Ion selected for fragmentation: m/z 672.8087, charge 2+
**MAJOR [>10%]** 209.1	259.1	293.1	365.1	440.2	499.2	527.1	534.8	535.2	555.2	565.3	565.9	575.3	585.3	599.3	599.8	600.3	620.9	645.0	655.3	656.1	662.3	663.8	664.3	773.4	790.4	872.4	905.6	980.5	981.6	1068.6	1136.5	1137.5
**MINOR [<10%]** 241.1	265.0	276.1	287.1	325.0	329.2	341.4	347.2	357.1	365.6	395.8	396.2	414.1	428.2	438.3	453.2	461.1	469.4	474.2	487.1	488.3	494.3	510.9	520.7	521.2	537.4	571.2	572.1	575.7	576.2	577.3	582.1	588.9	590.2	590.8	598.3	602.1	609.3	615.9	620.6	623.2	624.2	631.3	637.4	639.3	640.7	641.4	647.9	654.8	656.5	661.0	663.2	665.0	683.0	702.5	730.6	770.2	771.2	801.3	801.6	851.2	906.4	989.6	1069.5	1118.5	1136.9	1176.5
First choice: AHRPLSQDYEE (0.99)
Monoisotopic mass: 1343.6106 Da; Precursor error: -5.8 ppm; Intensity explained: 42%; Bonds covered: 9 of 10; Measured neutral mass: 1343.603 Da
Assignments:
b10 2+	599.3
p-H2O 2+	663.8
y8	980.5
b8	905.6
b3	365.1
b9	1068.6
y9	1136.5
y8 iso1	981.6
b7-NH3	773.4
y3	440.2
b9 2+	534.8
b5	575.3
y4	555.2
y2-H2O	259.1
b7	790.4
b6	662.3
b2	209.1
b3-H2O	347.2
b7 2+	395.8
y6	770.2
b9 iso1	1069.5
y10 2+	637.4
y9-H2O	1118.5
y6 iso1	771.2
b6 iso1	663.2

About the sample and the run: The sample analysed here came from Prymnesium parvum. The sample: strain: 12B1; material: lyophilized cell pellet; extract: tryptic peptides (urea/SDS lysate). The protease used was trypsin. Instrument: Orbitrap Fusion; fragmentation: CID. Low-resolution MS/MS; allow 0.5 m/z on fragment masses.